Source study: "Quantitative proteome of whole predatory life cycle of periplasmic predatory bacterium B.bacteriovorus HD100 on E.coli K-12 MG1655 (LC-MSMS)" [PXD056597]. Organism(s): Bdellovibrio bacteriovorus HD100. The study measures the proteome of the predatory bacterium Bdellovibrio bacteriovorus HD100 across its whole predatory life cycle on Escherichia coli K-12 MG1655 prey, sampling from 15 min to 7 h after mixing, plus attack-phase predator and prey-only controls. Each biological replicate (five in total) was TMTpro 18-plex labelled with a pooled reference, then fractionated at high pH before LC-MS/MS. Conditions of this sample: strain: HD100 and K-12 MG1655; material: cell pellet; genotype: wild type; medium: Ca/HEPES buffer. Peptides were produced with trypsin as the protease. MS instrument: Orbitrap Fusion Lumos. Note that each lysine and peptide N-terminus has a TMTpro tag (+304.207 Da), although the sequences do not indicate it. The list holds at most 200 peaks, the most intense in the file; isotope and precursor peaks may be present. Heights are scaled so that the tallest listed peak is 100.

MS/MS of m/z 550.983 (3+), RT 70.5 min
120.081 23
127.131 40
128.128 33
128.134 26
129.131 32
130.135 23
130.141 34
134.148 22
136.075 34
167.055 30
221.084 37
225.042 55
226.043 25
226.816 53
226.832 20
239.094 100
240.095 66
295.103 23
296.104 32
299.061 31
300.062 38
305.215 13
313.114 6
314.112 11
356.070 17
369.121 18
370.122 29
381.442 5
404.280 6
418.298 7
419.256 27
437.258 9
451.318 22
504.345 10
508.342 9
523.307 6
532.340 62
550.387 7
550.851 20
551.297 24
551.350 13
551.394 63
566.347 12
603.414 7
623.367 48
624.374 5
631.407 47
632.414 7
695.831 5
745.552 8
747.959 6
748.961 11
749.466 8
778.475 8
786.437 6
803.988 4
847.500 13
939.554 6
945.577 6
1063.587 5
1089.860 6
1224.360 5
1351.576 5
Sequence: NLVFSYGDK, confident, 99%
Backbone bonds with an ion: 8 of 8; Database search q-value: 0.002; From protein: Phosphate import ATP-binding protein PstB (pstB, Q6MMH0); Measured neutral mass: 1649.927 Da; Order taken from the database: none
Matched peaks:
m/z 120.081: imm. F
m/z 127.131: tag reporter
m/z 128.128: tag reporter
m/z 128.134: tag reporter
m/z 129.131: tag reporter
m/z 130.135: tag reporter
m/z 130.141: tag reporter
m/z 134.148: tag reporter
m/z 136.075: imm. Y
m/z 305.215: whole tag
m/z 419.256: b1
m/z 451.318: y1
m/z 504.345: a2
m/z 532.340: b2
m/z 566.347: y2
m/z 603.414: a3
m/z 623.367: y3
m/z 624.374: y3 13C
m/z 631.407: b3
m/z 632.414: b3 13C
m/z 778.475: b4
m/z 786.437: y4
m/z 847.500: b5-H2O